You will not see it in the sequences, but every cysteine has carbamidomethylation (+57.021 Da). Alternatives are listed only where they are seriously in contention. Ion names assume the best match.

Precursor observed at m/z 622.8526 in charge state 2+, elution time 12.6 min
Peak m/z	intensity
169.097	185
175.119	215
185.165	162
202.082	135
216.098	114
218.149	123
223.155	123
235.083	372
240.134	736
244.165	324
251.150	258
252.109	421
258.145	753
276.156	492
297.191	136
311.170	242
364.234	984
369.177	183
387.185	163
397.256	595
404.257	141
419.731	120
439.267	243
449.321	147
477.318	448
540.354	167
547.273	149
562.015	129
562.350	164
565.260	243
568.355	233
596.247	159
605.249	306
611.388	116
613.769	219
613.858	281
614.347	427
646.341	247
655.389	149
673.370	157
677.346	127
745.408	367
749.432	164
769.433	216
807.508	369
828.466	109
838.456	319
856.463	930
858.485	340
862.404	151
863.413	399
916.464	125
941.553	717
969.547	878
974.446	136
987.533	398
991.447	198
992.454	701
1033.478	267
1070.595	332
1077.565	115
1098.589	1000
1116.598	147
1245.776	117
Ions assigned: [(276.156, "y2 +EK"), (677.346, "y7"), (568.355, "b5"), (655.389, "b6 +S"), (769.433, "b8 +GG"), (856.463, "b9 +S"), (969.547, "b10 +I"), (1098.589, "b11 +E"), (258.145, "y2-18"), (838.456, "b9-18"), (419.731, "b9-18^2+"), (828.466, "a9"), (941.553, "a10"), (1070.595, "a11"), (202.082, "int SGG"), (387.185, "int GSIE")]
Proposed peptide: RAVQLSGGSIEK (99%)
Formula: C52H93N17O18
Theoretical neutral mass: 1243.6884 Da
Cleavages seen: 6 of 11
Measured neutral mass: 1243.691 Da

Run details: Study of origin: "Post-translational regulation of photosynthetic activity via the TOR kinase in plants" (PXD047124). This sample is of Nicotiana benthamiana origin. Agroinfiltrated leaves; biotin-labelled proteins enriched on streptavidin beads, or GFP-fusions immunoprecipitated with anti-GFP nanobody beads; on-bead or S-trap trypsin digestion; C18 nanoLC, Q Exactive Plus positive mode, top-10 DDA. Recorded for this sample: material: leaf; treatment: biotin labelling; extract: streptavidin enrichment of biotinylated proteins. Enzyme: trypsin. The technique used to fragment the peptides was HCD.